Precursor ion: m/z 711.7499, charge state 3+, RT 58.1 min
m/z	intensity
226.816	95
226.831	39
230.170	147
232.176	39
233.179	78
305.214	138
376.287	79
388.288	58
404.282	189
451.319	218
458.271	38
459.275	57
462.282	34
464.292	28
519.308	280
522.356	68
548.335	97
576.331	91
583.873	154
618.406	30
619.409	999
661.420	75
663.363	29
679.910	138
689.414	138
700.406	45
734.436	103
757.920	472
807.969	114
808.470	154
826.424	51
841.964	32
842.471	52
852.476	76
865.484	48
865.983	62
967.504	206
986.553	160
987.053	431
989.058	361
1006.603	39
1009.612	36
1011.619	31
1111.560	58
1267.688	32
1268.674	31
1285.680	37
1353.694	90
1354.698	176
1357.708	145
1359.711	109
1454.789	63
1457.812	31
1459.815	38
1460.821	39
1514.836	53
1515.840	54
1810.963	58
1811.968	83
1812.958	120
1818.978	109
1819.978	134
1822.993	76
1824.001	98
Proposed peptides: {"[+304.2071]-VDGIYDK[+304.2071]DPAK[+304.2071]": 0.99}
Modifications: a TMTpro tag on the N-terminus, a TMTpro tag on K7 and a TMTpro tag on K11 | Chemical formula: C78[13C]21H160N16[15N]6O28 | Monoisotopic mass: 2132.2299 Da | Precursor error: -1.0 ppm | Intensity explained: 55% | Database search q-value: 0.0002 | From protein: Uridylate kinase (pyrH, Q6MGY5) | Organism: Bdellovibrio bacteriovorus | Measured neutral mass: 2132.228 Da
Assigned peaks:
* 451.319 = y1
* 522.356 = y2
* 619.409 = y3
* 734.436 = y4
* 583.873 = y5++
* 807.969 = y9++
* 865.484 = y10++
* 404.282 = b1
* 519.308 = b2
* 576.331 = b3
* 689.414 = b4
* 852.476 = b5
* 967.504 = b6
* 700.406 = b7++
* 1514.836 = b8
* 757.920 = b8++
* 841.964 = b10++
* 376.287 = a1
* 548.335 = a3
* 661.420 = a4
* 663.363 = internal DK[+304.2071]D
* 826.424 = internal YDK[+304.2071]D
* 305.214 = cleaved tag
* 808.470 = y9++ iso1
* 842.471 = b10++ iso1
* 865.983 = y10++ iso1
* 1515.840 = b8 iso1

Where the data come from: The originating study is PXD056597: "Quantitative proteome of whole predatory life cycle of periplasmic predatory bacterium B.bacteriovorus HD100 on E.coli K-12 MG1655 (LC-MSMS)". Sample origin: Bdellovibrio bacteriovorus HD100. Recorded for this sample: strain: HD100 and K-12 MG1655; material: cell pellet; genotype: wild type; medium: Ca/HEPES buffer. The proteins had been digested by trypsin. Which instrument? Orbitrap Fusion Lumos.